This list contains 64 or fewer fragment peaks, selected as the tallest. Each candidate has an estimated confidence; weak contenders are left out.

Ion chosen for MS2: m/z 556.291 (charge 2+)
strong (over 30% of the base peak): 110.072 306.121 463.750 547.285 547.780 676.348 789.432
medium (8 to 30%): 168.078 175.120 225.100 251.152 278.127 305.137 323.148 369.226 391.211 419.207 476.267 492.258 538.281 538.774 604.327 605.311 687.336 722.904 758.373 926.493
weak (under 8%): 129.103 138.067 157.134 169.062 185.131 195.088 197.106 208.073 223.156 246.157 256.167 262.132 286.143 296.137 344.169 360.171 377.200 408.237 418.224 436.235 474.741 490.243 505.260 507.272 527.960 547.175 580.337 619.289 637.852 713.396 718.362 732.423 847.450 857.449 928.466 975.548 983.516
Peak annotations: 175.120 is y1 | 246.157 is y2 | 377.200 is y3 | 476.267 is y4 | 605.311 is y5 | 676.348 is y6 | 789.432 is y7 | 926.493 is y8 | 463.750 is y8(2+) | 983.516 is y9 | 492.258 is y9(2+) | 323.148 is b3 | 436.235 is b4 | 507.272 is b5 | 360.171 is y3-NH3 | 168.078 is b2-H2O | 169.062 is b2-NH3 | 305.137 is b3-H2O | 306.121 is b3-NH3 | 418.224 is b4-H2O | 419.207 is b4-NH3 | 490.243 is b5-NH3 | 619.289 is b6-NH3 | 718.362 is b7-NH3 | 408.237 is a4 | 547.285 is prec-H2O(2+) | 547.780 is prec-NH3(2+) | 157.134 is internal LA-CO | 185.131 is internal LA | 195.088 is internal GH | 223.156 is internal HL-CO | 251.152 is internal HL | 110.072 is immonium H
Possible peptides: {"QGHLAEVMAR": "near certain, 99%"}
Mods: none; Calculated mass: 1110.5604 Da; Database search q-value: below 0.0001; Source protein: FAD-dependent pyridine nucleotide-disulfide oxidoreductase (DEACI_1029, A0A8S0XAV8); Protein positions: 301-310; Protein's organism: Acididesulfobacillus acetoxydans; Residues the ladder does not order: none
Probably co-isolated: SHAVDLAKDKVAMQR (3+), giving 225.100 is b2 | 296.137 is b3 | 505.260 is y4 | 604.327 is y5 | 732.423 is y6 | 847.450 is y7 | 975.548 is y8

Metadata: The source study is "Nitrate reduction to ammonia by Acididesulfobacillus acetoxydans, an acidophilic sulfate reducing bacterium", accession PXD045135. The analysed material came from Acididesulfobacillus acetoxydans. Sample details: strain: DSM 29876; material: cells; medium: anoxic basal medium with glycerol and yeast extract; time: mid-exponential phase; treatment: nitrate as electron acceptor (20 mM nitrate). Cleavage enzyme: trypsin. Fragment spectra were generated by HCD and measured on Orbitrap Exploris 480.